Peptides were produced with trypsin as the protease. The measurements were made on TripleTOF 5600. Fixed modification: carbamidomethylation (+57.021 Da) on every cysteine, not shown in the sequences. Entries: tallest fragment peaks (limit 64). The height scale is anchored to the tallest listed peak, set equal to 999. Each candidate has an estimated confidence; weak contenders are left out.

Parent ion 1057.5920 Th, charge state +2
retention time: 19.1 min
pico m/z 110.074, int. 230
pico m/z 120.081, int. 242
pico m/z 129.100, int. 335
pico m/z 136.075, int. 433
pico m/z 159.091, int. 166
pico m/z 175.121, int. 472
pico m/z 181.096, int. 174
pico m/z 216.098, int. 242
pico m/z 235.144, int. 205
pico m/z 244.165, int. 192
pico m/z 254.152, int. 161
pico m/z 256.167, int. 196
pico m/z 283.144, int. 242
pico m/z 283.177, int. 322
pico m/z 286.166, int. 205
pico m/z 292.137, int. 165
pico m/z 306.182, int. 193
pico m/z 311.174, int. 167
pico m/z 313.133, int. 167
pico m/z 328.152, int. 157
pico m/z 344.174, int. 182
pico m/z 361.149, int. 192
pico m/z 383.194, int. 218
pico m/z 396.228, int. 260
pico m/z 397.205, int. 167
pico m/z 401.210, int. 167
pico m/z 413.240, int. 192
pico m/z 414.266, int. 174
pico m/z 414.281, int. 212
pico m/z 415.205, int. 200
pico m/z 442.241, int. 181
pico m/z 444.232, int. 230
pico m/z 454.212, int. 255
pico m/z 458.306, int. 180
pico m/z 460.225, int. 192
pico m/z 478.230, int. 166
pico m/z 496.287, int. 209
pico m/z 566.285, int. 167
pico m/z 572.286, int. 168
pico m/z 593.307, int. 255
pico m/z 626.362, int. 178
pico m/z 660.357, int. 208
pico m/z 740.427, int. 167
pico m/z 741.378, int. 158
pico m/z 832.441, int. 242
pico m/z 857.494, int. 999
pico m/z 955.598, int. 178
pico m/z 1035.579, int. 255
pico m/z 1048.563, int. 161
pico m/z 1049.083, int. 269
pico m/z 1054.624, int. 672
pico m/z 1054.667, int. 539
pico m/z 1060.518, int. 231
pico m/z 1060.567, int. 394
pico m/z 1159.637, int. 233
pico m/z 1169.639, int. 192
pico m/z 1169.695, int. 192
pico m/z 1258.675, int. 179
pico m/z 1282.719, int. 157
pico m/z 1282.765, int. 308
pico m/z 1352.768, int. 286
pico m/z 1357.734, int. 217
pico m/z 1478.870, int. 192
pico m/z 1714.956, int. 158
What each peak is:
* 175.121 = y1 +R
* 458.306 = y4 +GIL
* 1054.624 = y10
* 1282.765 = y12 +ID
* 857.494 = y16^2
* 401.210 = b4
* 832.441 = b8
* 1258.675 = b12
* 1357.734 = b13 +V
* 626.362 = y6-17
* 1478.870 = y14-17
* 383.194 = b4-18
* 1049.083 = prec-17^2
* 413.240 = int(DVVV)
* 442.241 = int(GRID)
* 120.081 = imm. F
Best hit: TALDAFGRIDVVVNNAGILR
Certainty: 90%
Mods: none | Formula: C93H156N28O28 | Mass error: +2.4 ppm | Intensity explained: 32% | Bond coverage: 7 of 19 | Observed mass: 2113.169 Da | Residues the ladder does not order: T1-D4, A5-R8, I9-D10, N14-A16, G17-L19